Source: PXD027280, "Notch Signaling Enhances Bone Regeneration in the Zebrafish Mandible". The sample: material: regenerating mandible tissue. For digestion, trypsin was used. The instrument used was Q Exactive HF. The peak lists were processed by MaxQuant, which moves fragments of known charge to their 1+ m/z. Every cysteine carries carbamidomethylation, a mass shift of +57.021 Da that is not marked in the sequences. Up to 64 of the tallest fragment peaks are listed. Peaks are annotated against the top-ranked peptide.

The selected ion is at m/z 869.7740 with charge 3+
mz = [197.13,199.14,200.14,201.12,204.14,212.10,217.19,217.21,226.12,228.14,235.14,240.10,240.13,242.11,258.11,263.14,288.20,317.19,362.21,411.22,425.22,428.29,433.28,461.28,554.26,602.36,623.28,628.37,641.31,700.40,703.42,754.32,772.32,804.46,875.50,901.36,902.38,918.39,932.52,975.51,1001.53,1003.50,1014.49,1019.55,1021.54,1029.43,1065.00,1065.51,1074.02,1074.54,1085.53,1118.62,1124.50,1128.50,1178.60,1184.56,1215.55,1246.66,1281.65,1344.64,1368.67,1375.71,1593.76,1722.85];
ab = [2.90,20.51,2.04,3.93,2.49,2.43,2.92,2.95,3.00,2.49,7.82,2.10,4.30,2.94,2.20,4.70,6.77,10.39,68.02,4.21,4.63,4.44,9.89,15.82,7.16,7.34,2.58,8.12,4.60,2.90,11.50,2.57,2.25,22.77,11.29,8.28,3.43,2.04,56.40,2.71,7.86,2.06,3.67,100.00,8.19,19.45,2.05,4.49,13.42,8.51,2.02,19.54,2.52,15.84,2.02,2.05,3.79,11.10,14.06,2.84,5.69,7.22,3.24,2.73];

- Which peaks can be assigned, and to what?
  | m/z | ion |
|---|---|
| 288.20 | y2 +LR |
| 602.36 | y5 +NTV |
| 703.42 | y6 +T |
| 804.46 | y7 +T |
| 875.50 | y8 +A |
| 932.52 | y9 +G |
| 1019.55 | y10 +S |
| 1118.62 | y11 +V |
| 1246.66 | y12 +Q |
| 1375.71 | y13 +E |
| 1593.76 | y15 +SM |
| 1722.85 | y16 +E |
| 1074.02 | y22++ |
| 199.14 | b2 +VV |
| 362.21 | b3 +Y |
| 461.28 | b4 +V |
| 700.40 | b7 +PAA |
| 1001.53 | y10-H2O |
| 1065.00 | y22-H2O++ |
| 1065.51 | y22-NH3++ |
| 433.28 | a4 |
| 197.13 | VP internal |
| 201.12 | TV internal |
| 228.14 | QV internal |
| 235.14 | VY-CO internal |
| 240.10 | EQ-H2O internal |
| 240.13 | PAA internal |
| 258.11 | EQ internal |
| 263.14 | VY internal |
| 425.22 | PAAGGA internal |

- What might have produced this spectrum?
  VVYVPAAGGAESMEQVSGATTNTVLR
Certainty: firm

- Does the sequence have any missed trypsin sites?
  There are none.

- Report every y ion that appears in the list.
  y2, y5, y6, y7, y8, y9, y10, y11, y12, y13, y15, y16 and y22.

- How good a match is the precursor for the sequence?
  m/z calculated: 869.7743. Resulting error: -0.3 ppm.

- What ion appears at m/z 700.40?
  For m/z 700.40, the assignment is b7: the first 7 residues (VVYVPAA), charge 1+.